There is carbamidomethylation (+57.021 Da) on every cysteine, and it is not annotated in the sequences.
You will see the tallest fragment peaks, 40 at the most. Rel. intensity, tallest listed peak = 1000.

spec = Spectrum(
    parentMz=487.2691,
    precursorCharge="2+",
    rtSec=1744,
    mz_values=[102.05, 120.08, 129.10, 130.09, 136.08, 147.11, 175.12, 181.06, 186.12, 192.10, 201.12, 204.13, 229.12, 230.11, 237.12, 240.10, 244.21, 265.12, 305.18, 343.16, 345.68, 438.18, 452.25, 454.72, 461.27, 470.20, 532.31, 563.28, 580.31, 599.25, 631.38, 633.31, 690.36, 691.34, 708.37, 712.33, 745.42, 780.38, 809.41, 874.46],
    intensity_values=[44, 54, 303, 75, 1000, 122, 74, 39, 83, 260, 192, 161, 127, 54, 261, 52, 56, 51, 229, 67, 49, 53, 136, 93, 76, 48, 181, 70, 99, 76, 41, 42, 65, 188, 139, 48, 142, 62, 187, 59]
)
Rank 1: VENVAGVASK
Certainty: 99%
Chemical formula: C41H72N12O15
Monoisotopic mass: 972.5240 Da
Matched intensity: 36%
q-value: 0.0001
Taxon: Entamoeba histolytica
Order not shown by the fragments: G6-V7, A8-S9
Fragment assignments: 102.05 imm. E, 129.10 y1-H2O, 130.09 y1-NH3, 147.11 y1, 201.12 a2, 229.12 b2, 305.18 y3, 343.16 b3, 461.27 y5, 532.31 y6, 631.38 y7, 745.42 y8, 809.41 b9-H2O, 874.46 y9

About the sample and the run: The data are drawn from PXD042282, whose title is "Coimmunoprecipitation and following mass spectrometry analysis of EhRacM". organism=Entamoeba histolytica HM-1:IMSS. The sample: strain: HM-1:IMSS; material: trophozoites; genotype: empty vector (pEhEx-HA mock); treatment: DSP crosslinking; medium: BIS medium; extract: anti-HA co-immunoprecipitation eluate. For digestion, trypsin was used. Recorded on Orbitrap Fusion Lumos.